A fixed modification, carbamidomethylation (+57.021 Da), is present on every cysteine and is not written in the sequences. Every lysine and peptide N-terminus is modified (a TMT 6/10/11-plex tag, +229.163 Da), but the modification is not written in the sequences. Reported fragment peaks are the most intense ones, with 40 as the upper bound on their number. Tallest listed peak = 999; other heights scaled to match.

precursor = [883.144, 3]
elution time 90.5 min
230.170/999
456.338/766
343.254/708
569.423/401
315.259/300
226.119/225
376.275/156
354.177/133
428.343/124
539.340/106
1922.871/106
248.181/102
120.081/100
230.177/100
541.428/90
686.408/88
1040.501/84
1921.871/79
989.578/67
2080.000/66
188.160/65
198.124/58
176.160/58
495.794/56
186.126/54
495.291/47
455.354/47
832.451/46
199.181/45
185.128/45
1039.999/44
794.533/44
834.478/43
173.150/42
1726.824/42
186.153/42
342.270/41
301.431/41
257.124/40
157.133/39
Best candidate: LLLPQQAGFGECDRFFYK [probable]
Bonds covered: 8 of 17
Source protein: Endonuclease domain-containing 1 protein (Endod1, Q8C522)
Order not shown by the fragments: P4-Q5, Q6-D13, R14-F15
Assigned peaks:
230.170 intact tag
456.338 b_2
343.254 b_1
569.423 b_3
315.259 a_1
226.119 internal PQ
376.275 y_1
354.177 internal PQQ
428.343 a_2
539.340 y_2
120.081 imm(F)
541.428 a_3
686.408 y_3
1040.501 y_15 2+ isotope
989.578 y_5
198.124 internal PQ-CO
495.794 y_5 2+ isotope
495.291 y_5 2+
1039.999 y_15 2+
794.533 b_5
257.124 internal QQ

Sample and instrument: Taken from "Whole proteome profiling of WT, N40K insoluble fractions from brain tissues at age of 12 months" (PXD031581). Sample origin: Mus musculus. Recorded for this sample: run type: fraction series; material: hippocampus; time: 12 months of age; extract: RIPA-insoluble fraction (8 M urea, 2% SDS); tmt mix: wild type and N40K transgenic; fraction: 36. Digestion protease: trypsin. MS/MS on Q Exactive HF, fragmentation by HCD.